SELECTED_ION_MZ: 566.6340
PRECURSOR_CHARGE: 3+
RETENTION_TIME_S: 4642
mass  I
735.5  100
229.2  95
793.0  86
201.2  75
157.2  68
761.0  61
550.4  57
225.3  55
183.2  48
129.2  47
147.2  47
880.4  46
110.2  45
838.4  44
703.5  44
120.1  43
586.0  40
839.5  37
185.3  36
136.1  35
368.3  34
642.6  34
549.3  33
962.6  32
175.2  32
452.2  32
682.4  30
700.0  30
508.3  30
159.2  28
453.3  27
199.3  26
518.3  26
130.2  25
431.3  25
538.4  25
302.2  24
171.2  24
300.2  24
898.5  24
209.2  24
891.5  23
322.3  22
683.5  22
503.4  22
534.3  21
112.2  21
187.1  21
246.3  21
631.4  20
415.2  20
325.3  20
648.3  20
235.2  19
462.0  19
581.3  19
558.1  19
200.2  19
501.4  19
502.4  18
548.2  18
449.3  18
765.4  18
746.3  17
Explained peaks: {"y(1)": 147.2, "y(2)": 246.3, "y(3)++": 159.2, "y(4)": 431.3, "y(6)": 631.4, "y(8)": 891.5, "y(9)": 962.6, "y(10)++": 550.4, "y(11)++": 586.0, "y(12)++": 642.6, "y(13)++": 700.0, "y(14)++": 735.5, "y(15)++": 793.0, "b(2)": 229.2, "b(4)": 415.2, "b(10)++": 534.3, "y(1)-H2O": 129.2, "b(6)-H2O": 581.3, "a(2)": 201.2, "imm H": 110.2}
Possible identities:
1. LDADIAHALM[Oxidation]SINAVK (confidence 99%)
Molecular formula: C73H124N20O24S | Monoisotopic mass: 1696.8818 Da | Error: -1.0 ppm | Explained intensity: 40% | Bonds covered: 13 of 15 | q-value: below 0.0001 | Neutral mass: 1696.880 Da

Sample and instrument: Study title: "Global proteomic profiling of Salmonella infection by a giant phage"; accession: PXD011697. Conditions of this sample: organism: Salmonella enterica serovar Typhimurium; material: cells; medium: M9CA medium with glucose. enzyme=trypsin. The instrument used was Orbitrap Fusion Lumos. Fragment tolerance: 0.5 m/z.